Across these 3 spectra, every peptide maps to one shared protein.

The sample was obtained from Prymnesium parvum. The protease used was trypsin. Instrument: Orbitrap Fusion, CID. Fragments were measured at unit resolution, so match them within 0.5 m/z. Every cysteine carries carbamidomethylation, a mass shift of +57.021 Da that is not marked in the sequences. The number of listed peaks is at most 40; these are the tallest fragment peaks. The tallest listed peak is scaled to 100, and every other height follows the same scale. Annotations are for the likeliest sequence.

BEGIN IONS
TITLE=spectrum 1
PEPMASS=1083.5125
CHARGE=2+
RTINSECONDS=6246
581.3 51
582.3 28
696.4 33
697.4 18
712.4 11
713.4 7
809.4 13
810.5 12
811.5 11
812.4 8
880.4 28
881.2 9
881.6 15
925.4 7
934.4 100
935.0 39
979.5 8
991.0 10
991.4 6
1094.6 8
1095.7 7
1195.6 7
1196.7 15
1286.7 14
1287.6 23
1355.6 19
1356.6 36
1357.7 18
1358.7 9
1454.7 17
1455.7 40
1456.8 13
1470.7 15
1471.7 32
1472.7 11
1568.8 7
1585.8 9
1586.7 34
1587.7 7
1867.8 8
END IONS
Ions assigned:
581.3: y5
696.4: y6 +D
809.4: y7 +L
880.4: y8 +A
979.5: y9 +V
1094.6: y10 +D
1195.6: y11 +T
1355.6: y12 +C
1454.7: y13 +V
934.4: y17 2+
712.4: b7
811.5: b8 +V
1286.7: b12
1357.7: b13 +A
1470.7: b14 +L
1585.8: b15 +D
1568.8: b15-NH3
697.4: y6 M+1
713.4: b7 M+1
1095.7: y10 M+1
1358.7: b13 M+1
Potential peptides:
* DALPDSIVCTDVALDPYSSK - 99%

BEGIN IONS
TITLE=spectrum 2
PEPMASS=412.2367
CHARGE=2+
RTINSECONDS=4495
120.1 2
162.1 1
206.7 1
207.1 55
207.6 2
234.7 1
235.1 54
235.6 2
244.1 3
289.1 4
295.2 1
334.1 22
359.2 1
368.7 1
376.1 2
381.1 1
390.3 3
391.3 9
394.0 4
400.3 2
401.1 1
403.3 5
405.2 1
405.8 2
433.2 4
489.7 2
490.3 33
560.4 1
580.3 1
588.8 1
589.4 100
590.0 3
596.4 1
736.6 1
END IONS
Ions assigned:
244.1: y2 +PK
391.3: y3 +F
490.3: y4 +V
589.4: y5 +V
235.1: b2 +SF
334.1: b3 +V
433.2: b4 +V
580.3: b5 +F
207.1: a2
403.3: p-H2O 2+
Potential peptides:
* SFVVFPK - 99%

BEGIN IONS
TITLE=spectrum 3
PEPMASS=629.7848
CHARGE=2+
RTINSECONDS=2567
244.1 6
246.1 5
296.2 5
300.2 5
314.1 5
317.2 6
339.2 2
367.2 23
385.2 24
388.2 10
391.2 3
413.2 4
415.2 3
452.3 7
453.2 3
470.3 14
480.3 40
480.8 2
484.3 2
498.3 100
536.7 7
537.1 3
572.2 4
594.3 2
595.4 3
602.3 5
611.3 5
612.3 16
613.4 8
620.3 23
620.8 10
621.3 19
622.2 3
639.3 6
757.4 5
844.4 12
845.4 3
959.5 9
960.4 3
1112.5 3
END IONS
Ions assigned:
620.3: y6
757.4: y7 +H
844.4: y8 +S
959.5: y9 +D
480.3: y9 2+
300.2: b3 +DAL
415.2: b4 +D
639.3: b6 +SH
1112.5: b11
244.1: y2-H2O
602.3: y6-H2O
484.3: b5-H2O
388.2: b8-H2O 2+
611.3: a6
620.8: p-H2O 2+
845.4: y8 M+1
960.4: y9 M+1
Potential peptides:
* DALDSHPGFGDK - 99%

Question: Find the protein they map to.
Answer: Delta-aminolevulinic acid dehydratase (AB1Y20_021214, A0AB34JJ04).

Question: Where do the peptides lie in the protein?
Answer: SFVVFPK (136-142), DALPDSIVCTDVALDPYSSK (171-190), DALDSHPGFGDK (269-280).

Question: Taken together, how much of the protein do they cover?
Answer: The sequence coverage is 39 of 392 residues, equal to 10%.